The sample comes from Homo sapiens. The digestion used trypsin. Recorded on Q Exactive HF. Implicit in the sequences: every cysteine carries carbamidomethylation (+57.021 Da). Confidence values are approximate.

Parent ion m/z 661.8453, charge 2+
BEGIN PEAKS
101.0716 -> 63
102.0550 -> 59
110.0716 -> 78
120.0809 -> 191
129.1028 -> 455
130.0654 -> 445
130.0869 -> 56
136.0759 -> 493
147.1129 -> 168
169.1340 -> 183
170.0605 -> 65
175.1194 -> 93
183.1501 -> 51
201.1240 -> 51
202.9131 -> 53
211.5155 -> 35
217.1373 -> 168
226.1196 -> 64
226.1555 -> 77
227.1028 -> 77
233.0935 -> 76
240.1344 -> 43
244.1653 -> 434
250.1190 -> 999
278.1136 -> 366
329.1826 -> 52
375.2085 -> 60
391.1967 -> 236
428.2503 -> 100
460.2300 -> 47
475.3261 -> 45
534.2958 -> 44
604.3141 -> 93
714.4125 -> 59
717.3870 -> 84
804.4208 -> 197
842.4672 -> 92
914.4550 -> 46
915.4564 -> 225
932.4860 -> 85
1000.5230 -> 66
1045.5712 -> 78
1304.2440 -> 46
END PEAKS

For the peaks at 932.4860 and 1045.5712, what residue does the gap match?
The residue matching the gap of 113.0852 is leucine or isoleucine (L/I), residue mass 113.0841.

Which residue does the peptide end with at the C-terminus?
K, that is, lysine.

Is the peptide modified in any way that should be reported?
No modification to report.

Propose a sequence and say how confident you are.
1) NYIQSLTQMPK [99%]

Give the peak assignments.
101.0716 = immonium Q, 129.1028 = y1-H2O, 130.0869 = y1-NH3, 136.0759 = immonium Y, 147.1129 = y1, 201.1240 = int SL, 226.1555 = y2-H2O, 244.1653 = y2, 250.1190 = a2, 278.1136 = b2, 329.1826 = int IQS, 375.2085 = y3, 391.1967 = b3, 604.3141 = y5, 804.4208 = y7, 915.4564 = y8-NH3, 932.4860 = y8, 1045.5712 = y9

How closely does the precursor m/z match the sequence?
The mass error is +4.6 ppm, as the calculated m/z is 661.8423.

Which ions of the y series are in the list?
y1, y2, y3, y5, y7, y8 and y9.

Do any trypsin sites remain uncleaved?
Zero missed sites.

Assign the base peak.
The signal at m/z 250.1190 corresponds to a2, namely the first 2 residues (NY), charge 1+, minus CO.